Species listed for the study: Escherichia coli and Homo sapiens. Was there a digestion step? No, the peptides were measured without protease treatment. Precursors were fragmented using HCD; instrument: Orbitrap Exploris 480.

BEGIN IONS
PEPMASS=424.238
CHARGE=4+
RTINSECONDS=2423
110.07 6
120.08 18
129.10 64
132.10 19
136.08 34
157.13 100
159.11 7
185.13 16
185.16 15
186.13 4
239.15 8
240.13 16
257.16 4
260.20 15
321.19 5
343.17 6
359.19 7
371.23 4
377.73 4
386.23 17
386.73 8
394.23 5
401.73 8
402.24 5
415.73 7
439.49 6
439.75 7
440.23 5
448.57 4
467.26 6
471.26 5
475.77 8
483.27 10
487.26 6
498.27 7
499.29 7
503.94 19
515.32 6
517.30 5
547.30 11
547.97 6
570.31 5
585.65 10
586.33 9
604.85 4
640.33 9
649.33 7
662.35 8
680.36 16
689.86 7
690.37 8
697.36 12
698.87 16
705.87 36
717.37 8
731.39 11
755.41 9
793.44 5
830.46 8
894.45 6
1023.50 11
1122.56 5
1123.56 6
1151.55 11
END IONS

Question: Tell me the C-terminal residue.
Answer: Leucine or isoleucine, symbol L/I.

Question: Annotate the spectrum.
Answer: 132.10 y1; 260.20 y2; 517.30 y4; 680.36 y5; 793.44 y6; 604.85 y9++; 662.35 y10++; 705.87 y11++; 755.41 y12++; 503.94 y12+++; 185.13 b2; 371.23 b4; 499.29 y4-H2O; 697.36 y11-NH3++; 157.13 a2; 257.16 int(QK); 487.26 int(SDRK); 136.08 imm(Y)

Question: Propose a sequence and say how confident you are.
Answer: AIVSDRKMIYEQKI
Match confidence: 99%
Also possible: none

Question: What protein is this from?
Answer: Ubiquitin carboxyl-terminal hydrolase isozyme L5 (UCHL5, Q9Y5K5, Homo sapiens), residues 222 to 235.

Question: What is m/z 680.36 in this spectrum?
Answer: Assignment for m/z 680.36: y5, i.e. the last 5 residues (YEQKI), charge 1+.